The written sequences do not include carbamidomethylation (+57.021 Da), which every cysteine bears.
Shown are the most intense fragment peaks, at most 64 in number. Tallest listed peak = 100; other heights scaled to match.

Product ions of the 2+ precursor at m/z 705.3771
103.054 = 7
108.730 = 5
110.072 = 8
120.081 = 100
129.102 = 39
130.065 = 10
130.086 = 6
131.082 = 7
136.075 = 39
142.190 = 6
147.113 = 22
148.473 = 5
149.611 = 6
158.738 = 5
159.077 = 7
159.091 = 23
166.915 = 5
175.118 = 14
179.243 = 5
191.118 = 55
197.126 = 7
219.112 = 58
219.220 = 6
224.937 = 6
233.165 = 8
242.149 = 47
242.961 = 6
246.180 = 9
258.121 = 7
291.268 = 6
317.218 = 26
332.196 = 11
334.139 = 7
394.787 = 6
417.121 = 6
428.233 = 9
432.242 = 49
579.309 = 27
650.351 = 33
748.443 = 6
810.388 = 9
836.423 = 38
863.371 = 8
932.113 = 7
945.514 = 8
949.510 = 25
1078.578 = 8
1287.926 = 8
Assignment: AFIQ(deam)LWAFDAVK
Match confidence: very high, 99%
Modified residues: deamidation on Q4 | Protein match: Protein AMBP (AMBP, P02760) | Taxon: Homo sapiens | Order taken from the database: A1-F2
Fragment ions:
103.054 = 7 [?]
108.730 = 5 [?]
110.072 = 8 [?]
120.081 = 100 [F immonium]
129.102 = 39 [y1-H2O]
130.065 = 10 [?]
130.086 = 6 [y1-NH3]
131.082 = 7 [?]
136.075 = 39 [?]
142.190 = 6 [?]
147.113 = 22 [y1]
148.473 = 5 [?]
149.611 = 6 [?]
158.738 = 5 [?]
159.077 = 7 [?]
159.091 = 23 [W immonium]
166.915 = 5 [?]
175.118 = 14 [?]
179.243 = 5 [?]
191.118 = 55 [a2]
197.126 = 7 [?]
219.112 = 58 [b2]
219.220 = 6 [?]
224.937 = 6 [?]
233.165 = 8 [?]
242.149 = 47 [?]
242.961 = 6 [?]
246.180 = 9 [y2]
258.121 = 7 [internal-WA]
291.268 = 6 [?]
317.218 = 26 [y3]
332.196 = 11 [b3]
334.139 = 7 [internal-AFD]
394.787 = 6 [?]
417.121 = 6 [?]
428.233 = 9 [?]
432.242 = 49 [y4]
579.309 = 27 [y5]
650.351 = 33 [y6]
748.443 = 6 [?]
810.388 = 9 [?]
836.423 = 38 [y7]
863.371 = 8 [?]
932.113 = 7 [?]
945.514 = 8 [?]
949.510 = 25 [y8]
1078.578 = 8 [?]
1287.926 = 8 [?]

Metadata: Sample source (organism): Homo sapiens. Peptides were produced with trypsin as the protease. How were the ions fragmented? By HCD.